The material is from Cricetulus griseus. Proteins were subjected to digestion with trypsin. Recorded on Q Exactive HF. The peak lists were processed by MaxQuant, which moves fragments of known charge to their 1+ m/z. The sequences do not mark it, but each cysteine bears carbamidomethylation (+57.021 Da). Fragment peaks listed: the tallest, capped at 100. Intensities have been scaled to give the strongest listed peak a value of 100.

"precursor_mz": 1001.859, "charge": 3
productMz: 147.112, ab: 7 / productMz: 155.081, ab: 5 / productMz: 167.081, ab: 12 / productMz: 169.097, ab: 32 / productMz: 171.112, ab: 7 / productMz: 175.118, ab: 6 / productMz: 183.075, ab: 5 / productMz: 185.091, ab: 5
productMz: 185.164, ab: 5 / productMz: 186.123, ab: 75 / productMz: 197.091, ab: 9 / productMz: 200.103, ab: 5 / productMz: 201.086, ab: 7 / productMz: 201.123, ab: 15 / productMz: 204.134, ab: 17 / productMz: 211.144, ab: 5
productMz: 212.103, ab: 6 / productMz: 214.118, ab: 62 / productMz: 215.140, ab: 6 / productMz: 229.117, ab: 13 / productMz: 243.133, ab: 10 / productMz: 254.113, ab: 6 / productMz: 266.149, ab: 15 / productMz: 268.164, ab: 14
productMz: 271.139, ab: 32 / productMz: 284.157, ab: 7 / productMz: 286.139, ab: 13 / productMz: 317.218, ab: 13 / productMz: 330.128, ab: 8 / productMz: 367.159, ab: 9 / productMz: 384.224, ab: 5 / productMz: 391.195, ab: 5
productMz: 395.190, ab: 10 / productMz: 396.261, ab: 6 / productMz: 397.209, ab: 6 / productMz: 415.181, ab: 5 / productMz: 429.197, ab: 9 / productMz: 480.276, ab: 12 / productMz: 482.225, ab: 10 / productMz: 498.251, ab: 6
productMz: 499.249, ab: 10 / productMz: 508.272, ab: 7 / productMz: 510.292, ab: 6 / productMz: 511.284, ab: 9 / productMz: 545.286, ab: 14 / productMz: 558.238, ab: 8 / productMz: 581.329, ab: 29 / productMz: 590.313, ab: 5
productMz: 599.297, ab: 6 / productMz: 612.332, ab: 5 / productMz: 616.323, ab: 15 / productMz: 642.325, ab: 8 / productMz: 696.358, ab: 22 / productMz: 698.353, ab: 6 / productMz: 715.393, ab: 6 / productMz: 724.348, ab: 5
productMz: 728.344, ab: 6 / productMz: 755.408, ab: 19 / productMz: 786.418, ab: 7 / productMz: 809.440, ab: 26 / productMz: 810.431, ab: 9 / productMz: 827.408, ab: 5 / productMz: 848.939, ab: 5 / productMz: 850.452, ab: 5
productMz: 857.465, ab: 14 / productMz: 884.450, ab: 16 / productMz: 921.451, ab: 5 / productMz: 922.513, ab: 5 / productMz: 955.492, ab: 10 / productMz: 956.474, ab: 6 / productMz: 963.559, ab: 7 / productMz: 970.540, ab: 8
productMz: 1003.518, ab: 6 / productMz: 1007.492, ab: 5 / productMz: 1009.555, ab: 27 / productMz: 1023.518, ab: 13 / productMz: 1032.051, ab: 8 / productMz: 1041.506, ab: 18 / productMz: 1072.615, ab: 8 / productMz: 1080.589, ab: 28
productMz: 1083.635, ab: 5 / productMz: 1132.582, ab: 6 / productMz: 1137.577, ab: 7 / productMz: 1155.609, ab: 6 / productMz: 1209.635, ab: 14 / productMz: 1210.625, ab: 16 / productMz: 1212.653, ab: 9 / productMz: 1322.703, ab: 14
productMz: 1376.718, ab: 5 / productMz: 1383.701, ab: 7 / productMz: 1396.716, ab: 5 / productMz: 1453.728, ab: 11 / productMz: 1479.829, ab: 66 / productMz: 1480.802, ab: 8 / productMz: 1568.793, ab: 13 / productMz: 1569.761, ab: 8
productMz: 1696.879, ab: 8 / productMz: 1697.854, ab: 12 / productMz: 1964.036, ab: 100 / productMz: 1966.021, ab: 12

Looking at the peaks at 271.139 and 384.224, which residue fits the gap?
With a residue mass of 113.084, leucine or isoleucine (L/I) matches the gap of 113.085.

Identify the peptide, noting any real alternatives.
NVGLDIEAEVPAVKDMLEASILDTYLGK, very strong

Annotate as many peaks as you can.
y1 147.11 | int. PA 169.10 | int. GL 171.11 | int. EA-18 183.08 | a2 186.12 | b2-17 197.09 | int. EA 201.09 | int. SI 201.12 | y2 204.13 | b2 214.12 | int. IE-28 215.14 | int. LD 229.12 | int. IE 243.13 | b3-17 254.11 | int. VPA 268.16 | b3 271.14 | int. GLD 286.14 | y3 317.22 | int. EAE 330.13 | b4 384.22 | int. PAVK 396.26 | int. AEVP 397.21 | int. DIEA 429.20 | y4 480.28 | b5-17 482.23 | b5 499.25 | int. PAVKD 511.28 | y5 581.33 | b6 612.33 | int. PAVKDM 642.33 | y6 696.36 | b7-17 724.35 | y7 809.44 | y15(2+) 848.94 | y8 922.51 | y9 1009.56 | y19(2+) 1032.05 | b20(2+) 1041.51 | y10 1080.59 | b11 1137.58 | y11 1209.64 | y12 1322.70 | y14 1568.79 | y15 1696.88 | y18 1964.04

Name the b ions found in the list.
b2, b3, b4, b5, b6, b11 and b20.

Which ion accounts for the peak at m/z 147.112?
The m/z 147.112 peak is y1, meaning the last residue (K), charge 1+.

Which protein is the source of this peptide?
T-complex protein 1 subunit theta (Cct8, A0A8C2QC84), residues 477 to 504 (shared; other genes: 1).